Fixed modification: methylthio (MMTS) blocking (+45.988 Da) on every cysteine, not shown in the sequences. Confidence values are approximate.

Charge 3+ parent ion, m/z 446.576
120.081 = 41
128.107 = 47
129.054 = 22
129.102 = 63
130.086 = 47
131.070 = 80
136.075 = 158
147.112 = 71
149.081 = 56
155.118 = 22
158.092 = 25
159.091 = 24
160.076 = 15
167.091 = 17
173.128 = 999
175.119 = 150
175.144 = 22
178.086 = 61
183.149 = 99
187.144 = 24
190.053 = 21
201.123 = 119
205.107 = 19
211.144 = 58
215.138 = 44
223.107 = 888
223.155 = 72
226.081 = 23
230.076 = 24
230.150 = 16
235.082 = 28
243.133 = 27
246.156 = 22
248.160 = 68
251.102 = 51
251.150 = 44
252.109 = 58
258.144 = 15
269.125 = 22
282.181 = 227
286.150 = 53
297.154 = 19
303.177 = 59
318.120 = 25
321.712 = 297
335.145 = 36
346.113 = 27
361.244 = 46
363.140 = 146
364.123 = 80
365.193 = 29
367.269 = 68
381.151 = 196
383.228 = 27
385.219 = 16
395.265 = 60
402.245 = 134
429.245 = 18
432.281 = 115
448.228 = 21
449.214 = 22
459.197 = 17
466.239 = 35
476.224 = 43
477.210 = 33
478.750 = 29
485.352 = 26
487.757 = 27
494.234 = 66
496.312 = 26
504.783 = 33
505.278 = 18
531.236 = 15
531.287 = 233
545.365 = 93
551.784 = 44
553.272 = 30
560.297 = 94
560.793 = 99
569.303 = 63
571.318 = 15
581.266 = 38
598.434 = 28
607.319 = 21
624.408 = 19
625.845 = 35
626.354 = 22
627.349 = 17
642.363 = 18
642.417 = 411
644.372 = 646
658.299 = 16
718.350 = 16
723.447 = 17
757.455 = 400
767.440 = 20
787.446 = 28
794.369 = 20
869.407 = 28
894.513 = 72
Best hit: SLENHILEVQR
How sure: 99%
Elemental formula: C57H96N18O19
Bond coverage: 10 of 10
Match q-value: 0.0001
Neutral mass: 1336.706 Da
Order not shown by the fragments: none
Peak labels: 175.12 y(1), 303.18 y(2), 402.25 y(3), 531.29 y(4), 644.37 y(5), 757.46 y(6), 894.51 y(7), 504.78 y(8)^2, 569.30 y(9)^2, 625.85 y(10)^2, 201.12 b(2), 581.27 b(5), 158.09 y(1)-NH3, 286.15 y(2)-NH3, 385.22 y(3)-NH3, 627.35 y(5)-NH3, 560.30 y(9)-H2O^2, 560.79 y(9)-NH3^2, 173.13 a(2), 553.27 a(5), 363.14 internal ENH-H2O, 365.19 internal NHI, 381.15 internal ENH, 494.23 internal LENH

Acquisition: The sample analysed here came from Marchantia polymorpha. Digestion protease: trypsin. These are HCD spectra acquired on Orbitrap Exploris 480.